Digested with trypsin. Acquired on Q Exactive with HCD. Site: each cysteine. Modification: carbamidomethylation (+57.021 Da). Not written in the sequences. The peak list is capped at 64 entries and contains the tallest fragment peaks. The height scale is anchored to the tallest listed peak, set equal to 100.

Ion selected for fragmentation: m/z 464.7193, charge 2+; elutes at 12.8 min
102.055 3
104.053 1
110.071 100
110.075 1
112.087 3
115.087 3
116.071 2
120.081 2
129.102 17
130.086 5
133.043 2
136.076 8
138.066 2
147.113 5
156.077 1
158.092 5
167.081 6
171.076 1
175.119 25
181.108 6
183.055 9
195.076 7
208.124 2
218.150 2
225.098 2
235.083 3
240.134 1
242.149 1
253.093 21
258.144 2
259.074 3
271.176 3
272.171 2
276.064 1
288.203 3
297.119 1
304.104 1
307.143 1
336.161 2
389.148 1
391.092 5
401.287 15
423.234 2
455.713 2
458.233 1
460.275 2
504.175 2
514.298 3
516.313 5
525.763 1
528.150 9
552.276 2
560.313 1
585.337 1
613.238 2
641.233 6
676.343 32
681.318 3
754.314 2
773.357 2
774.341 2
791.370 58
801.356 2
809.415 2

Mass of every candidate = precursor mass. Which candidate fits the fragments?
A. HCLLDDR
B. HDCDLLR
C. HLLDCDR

B

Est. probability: 99%
What each peak is: {"immonium H": 110.071, "immonium R-NH3": 112.087, "immonium C(cam)": 133.043, "y1-NH3": 158.092, "y1": 175.119, "a2": 225.098, "b2-H2O": 235.083, "b2": 253.093, "y2-NH3": 271.176, "internal-DC": 276.064, "y2": 288.203, "internal-CDL": 389.148, "internal-DCD": 391.092, "y3": 401.287, "parent-H2O++": 455.713, "internal-DCDL": 504.175, "y4": 516.313, "b4": 528.150, "a5": 613.238, "b5": 641.233, "y5": 676.343, "b6": 754.314, "y6-H2O": 773.357, "y6-NH3": 774.341, "y6": 791.370}